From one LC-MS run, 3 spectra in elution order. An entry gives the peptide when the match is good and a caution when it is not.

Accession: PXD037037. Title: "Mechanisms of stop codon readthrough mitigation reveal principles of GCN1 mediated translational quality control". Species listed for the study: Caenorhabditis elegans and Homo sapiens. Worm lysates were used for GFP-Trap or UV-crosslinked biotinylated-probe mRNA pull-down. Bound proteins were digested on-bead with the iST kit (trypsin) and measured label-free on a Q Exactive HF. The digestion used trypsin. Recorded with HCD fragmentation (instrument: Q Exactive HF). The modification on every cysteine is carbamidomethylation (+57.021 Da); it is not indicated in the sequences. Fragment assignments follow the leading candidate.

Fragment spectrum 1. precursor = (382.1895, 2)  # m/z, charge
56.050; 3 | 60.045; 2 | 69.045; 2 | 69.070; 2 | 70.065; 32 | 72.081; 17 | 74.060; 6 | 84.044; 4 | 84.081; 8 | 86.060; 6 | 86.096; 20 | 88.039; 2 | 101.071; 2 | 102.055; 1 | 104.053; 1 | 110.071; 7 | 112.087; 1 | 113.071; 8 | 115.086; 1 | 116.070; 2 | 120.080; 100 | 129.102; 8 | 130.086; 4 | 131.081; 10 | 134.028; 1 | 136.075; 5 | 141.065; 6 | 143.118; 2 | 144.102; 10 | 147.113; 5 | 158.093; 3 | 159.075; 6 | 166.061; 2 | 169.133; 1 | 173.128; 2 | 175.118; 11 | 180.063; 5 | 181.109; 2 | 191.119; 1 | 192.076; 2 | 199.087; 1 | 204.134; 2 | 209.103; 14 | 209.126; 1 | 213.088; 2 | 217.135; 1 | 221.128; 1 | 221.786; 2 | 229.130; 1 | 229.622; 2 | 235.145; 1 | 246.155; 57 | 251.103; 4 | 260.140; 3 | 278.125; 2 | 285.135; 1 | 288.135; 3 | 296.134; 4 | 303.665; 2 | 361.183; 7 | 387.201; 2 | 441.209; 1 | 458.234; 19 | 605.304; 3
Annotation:
175.118,y1
246.155,y2
361.183,y3
458.234,y4
229.622,y4 2+
605.304,y5
159.075,b2
158.093,y1-NH3
229.130,y2-NH3
441.209,y4-NH3
141.065,b2-H2O
288.135,b3-H2O
131.081,a2
213.088,internal PD
70.065,imm. P
74.060,imm. T
88.039,imm. D
112.087,imm. R-NH3
120.080,imm. F
ID: GTFPDAR
Confidence: 75%
Also possible: other, 25%

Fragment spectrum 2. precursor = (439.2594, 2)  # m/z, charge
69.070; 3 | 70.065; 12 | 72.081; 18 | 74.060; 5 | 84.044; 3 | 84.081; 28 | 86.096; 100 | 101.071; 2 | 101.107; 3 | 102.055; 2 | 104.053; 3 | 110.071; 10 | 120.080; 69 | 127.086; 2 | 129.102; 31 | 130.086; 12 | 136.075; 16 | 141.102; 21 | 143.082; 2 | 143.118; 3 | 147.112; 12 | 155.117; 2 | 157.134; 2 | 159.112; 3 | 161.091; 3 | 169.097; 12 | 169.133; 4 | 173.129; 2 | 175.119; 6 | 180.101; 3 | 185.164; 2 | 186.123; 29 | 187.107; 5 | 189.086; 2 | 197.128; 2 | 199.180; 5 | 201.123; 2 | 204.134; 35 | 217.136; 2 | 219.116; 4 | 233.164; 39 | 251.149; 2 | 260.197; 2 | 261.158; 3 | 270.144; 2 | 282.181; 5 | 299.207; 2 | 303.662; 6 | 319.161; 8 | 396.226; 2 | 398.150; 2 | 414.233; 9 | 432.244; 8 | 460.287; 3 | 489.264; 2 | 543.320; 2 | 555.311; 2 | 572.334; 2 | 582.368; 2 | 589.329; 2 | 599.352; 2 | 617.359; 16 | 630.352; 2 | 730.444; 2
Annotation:
147.112,y1
260.197,y2
489.264,y4
617.359,y5
730.444,y6
261.158,b2
129.102,y1-H2O
130.086,y1-NH3
599.352,y5-H2O
233.164,a2
84.081,imm. K-NH3
86.096,imm. L/I
101.107,imm. K
120.080,imm. F
ID: FIKDNIK
Confidence: 40%
Also possible: FIKGSTPK, 30%; other, 30%

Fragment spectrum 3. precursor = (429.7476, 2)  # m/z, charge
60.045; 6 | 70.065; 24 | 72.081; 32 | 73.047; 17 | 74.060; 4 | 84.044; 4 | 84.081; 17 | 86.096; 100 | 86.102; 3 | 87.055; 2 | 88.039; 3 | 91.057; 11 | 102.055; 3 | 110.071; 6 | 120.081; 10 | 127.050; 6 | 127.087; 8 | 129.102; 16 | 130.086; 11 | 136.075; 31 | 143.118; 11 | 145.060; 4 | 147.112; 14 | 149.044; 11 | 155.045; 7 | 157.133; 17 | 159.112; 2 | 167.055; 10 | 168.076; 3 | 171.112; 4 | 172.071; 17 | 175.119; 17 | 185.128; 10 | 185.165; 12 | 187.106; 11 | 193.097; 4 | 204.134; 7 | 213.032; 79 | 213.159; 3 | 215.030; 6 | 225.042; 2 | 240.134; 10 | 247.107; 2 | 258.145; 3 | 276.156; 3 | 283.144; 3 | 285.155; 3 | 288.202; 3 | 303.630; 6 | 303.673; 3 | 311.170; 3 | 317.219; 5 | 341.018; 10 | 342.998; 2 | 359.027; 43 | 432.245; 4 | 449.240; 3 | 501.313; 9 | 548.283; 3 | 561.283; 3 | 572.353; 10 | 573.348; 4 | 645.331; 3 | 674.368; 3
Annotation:
147.112,y1
276.156,y2
432.245,y4
561.283,y5
674.368,y6
185.128,b2
129.102,y1-H2O
130.086,y1-NH3
258.145,y2-H2O
157.133,a2
72.081,imm. V
84.044,imm. E-H2O
84.081,imm. K-NH3
86.096,imm. L/I
102.055,imm. E
ID: LALEGVEK
Confidence: 75%
Also possible: other, 25%